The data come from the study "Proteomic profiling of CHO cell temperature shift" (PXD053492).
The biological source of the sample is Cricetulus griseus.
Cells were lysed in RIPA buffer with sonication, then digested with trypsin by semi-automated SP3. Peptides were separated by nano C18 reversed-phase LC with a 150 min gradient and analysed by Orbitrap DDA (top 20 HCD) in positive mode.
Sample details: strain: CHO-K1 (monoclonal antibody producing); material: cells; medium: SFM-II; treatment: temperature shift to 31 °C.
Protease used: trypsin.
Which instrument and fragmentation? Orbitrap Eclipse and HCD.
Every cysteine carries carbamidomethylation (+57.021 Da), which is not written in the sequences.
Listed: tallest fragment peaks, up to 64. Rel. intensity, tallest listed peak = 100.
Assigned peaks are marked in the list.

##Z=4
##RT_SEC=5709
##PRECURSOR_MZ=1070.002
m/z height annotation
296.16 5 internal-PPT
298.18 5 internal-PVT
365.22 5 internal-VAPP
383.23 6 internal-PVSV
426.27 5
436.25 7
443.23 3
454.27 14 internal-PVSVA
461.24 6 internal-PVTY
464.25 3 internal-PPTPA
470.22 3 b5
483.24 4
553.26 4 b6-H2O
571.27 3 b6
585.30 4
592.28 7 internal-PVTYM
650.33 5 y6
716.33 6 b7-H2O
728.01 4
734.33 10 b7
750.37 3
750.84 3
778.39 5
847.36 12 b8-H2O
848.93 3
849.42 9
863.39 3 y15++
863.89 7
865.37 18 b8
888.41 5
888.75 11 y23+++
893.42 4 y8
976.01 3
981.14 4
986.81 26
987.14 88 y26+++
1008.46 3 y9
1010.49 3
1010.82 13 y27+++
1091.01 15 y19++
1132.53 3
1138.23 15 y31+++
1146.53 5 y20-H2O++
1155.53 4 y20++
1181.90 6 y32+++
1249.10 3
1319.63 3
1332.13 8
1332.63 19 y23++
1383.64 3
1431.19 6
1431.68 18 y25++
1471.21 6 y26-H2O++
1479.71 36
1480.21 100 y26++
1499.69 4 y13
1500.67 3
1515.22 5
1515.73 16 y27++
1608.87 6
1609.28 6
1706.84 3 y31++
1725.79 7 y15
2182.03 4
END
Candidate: GSEPVTYMPVSVAPPTPAWQ[+0.9840]PETKPEPAWHDQDETSSVK
Conf.: likely
Close rivals: GSEPVTYMPVSVAPPTPAWQPETKPEPAWHDQDETSSVK picked at isotope +1 - unlikely